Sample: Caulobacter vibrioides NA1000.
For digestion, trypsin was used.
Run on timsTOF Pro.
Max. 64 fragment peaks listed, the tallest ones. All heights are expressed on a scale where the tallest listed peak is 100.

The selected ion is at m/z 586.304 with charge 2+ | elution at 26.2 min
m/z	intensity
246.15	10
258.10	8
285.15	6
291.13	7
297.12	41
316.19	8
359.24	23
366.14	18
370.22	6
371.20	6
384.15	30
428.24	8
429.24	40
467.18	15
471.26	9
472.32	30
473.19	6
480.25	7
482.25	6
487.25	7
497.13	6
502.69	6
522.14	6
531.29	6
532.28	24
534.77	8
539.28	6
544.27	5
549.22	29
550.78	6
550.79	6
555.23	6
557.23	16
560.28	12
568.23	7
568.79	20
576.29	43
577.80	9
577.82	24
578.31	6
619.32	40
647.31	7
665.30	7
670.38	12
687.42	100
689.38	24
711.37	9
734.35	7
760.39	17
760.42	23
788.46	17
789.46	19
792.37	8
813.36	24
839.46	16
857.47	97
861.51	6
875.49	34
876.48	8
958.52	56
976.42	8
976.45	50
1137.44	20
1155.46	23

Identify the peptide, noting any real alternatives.
[Gln->pyro-Glu]-QGQSTTNLIAR [0.99]

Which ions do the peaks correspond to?
y2 at 246.15, b3 at 297.12, y3 at 359.24, b4-18 at 366.14, b4 at 384.15, y8-18^2 at 429.24, b5-18 at 467.18, y4 at 472.32, b6-18 at 568.23, precursor-17^2 at 577.80, y6-17 at 670.38, y6 at 687.42, y7 at 788.46, b8 at 813.36, y8-18 at 857.47, y8 at 875.49

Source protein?
Bifunctional protein HldE (hldE, Q9A2C5), residues 470 to 480.